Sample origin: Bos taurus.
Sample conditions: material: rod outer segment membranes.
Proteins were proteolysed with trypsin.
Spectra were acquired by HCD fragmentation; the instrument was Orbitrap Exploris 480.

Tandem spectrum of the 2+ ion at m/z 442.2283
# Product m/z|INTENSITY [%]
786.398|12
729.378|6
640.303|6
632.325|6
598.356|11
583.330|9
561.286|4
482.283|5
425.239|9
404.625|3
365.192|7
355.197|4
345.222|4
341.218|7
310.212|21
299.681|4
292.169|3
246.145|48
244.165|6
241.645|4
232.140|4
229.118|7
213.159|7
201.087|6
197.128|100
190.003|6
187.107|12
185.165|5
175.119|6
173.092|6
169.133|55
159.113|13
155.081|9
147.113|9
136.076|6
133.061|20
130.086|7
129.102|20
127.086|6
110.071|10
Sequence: PGPAVDAEK, probability 0.90
Modifications: none
Molecular formula: C38H62N10O14
Mass error: -3.0 ppm
Intensity explained: 17%
Bond coverage: 5 of 8
From protein: Stearoyl-CoA desaturase 5 (SCD5, Q2KIA4)
Location: 2-10
Species: Bos taurus
Precursor neutral mass: 882.442 Da
Annotation:
147.113,y1
561.286,y5
632.325,y6
729.378,y7
365.192,y7++
786.398,y8
155.081,b2
129.102,y1-H2O
130.086,y1-NH3
127.086,a2